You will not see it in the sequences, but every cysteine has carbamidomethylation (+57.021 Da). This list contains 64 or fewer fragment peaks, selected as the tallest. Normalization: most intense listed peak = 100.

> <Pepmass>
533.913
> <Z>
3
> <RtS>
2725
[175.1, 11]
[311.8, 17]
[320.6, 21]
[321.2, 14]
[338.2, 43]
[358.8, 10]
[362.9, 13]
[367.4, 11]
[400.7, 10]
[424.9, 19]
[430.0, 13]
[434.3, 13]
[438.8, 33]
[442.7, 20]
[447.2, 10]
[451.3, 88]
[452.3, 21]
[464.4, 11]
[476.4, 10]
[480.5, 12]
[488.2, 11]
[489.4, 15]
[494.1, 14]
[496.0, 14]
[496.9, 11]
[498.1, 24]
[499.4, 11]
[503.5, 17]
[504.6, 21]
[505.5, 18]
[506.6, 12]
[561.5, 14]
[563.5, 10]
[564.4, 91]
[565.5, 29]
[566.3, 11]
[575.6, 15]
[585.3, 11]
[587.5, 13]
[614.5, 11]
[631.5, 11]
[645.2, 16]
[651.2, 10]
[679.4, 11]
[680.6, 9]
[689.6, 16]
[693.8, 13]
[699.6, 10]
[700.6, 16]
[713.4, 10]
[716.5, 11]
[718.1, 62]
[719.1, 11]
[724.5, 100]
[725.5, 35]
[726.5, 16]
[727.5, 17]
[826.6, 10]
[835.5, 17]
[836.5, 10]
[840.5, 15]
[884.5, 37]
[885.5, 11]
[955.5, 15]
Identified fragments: y1 (175.1), y2 (338.2), y3 (451.3), y4 (564.4), y5 (724.5), y5++ (362.9), y6 (884.5), y7 (955.5), y10++ (689.6), y11++ (718.1), b6++ (358.8), b7++ (438.8), b9++ (575.6), b11++ (713.4), y2-NH3 (321.2), y3 iso1 (452.3), y4 iso1 (565.5), y5 iso1 (725.5), y6 iso1 (885.5)
Proposed peptides:
* [Formyl]-HGKYMACCLLYR - likely
* HGK[Formyl]YMACCLLYR - unlikely
Too few site-determining ions to place the modification firmly.
Neutral mass: 1598.717 Da

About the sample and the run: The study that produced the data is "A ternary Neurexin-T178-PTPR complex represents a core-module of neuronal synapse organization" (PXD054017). The study's record names Mus musculus and Rattus norvegicus. Experimental condition: material: brain membrane fraction; treatment: affinity purification with anti-RTN4R; method: Orbitrap Elite, CID top10. Protease for the digest: trypsin. Fragment masses are of low resolution, good to about 0.5 m/z.